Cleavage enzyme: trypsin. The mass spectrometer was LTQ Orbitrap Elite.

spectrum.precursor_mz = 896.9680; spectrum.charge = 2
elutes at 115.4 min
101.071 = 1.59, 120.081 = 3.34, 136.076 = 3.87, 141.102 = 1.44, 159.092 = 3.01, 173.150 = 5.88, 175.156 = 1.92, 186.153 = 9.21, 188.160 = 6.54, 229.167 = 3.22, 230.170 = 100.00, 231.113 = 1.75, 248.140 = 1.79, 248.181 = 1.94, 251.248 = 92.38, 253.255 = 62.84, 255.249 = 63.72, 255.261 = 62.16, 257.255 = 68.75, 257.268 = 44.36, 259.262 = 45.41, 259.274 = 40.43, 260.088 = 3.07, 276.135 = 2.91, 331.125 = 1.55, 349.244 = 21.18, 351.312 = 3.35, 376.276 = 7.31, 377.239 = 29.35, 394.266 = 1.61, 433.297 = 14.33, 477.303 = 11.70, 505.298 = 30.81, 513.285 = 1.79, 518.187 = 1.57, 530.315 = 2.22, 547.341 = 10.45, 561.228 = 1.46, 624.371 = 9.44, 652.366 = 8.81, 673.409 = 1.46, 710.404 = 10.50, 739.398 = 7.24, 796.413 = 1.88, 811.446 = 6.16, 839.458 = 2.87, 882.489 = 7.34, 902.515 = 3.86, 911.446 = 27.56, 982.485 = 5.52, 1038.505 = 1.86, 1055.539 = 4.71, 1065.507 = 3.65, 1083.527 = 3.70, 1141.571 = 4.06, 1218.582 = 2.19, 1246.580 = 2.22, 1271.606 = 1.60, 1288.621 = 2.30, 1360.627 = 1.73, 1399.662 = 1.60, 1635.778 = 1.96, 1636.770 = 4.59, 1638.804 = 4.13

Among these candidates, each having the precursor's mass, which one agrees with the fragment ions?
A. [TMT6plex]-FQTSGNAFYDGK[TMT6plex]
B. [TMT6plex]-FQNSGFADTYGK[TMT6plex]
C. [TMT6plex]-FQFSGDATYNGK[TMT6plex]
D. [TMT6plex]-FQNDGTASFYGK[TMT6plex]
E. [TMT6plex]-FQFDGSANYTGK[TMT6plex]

Candidate C. Series b and y, matched ions: 6 for A, 6 for B, 16 for C, 6 for D and 12 for E.

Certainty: 99%
Marked peaks: {"imm(Q)": 101.07, "imm(F)": 120.08, "imm(Y)": 136.08, "intact tag": 230.17, "int(SGD)": 260.09, "int(SGDA)": 331.13, "a1": 349.24, "y1": 376.28, "b1": 377.24, "y2": 433.30, "a2": 477.30, "b2": 505.30, "y3-NH3": 530.32, "y3": 547.34, "a3": 624.37, "b3": 652.37, "y4": 710.40, "b4": 739.40, "b5": 796.41, "y5": 811.45, "y6": 882.49, "b6": 911.45, "b7": 982.49, "a8": 1055.54, "b8": 1083.53, "y9": 1141.57, "y10-NH3": 1271.61, "b10": 1360.63}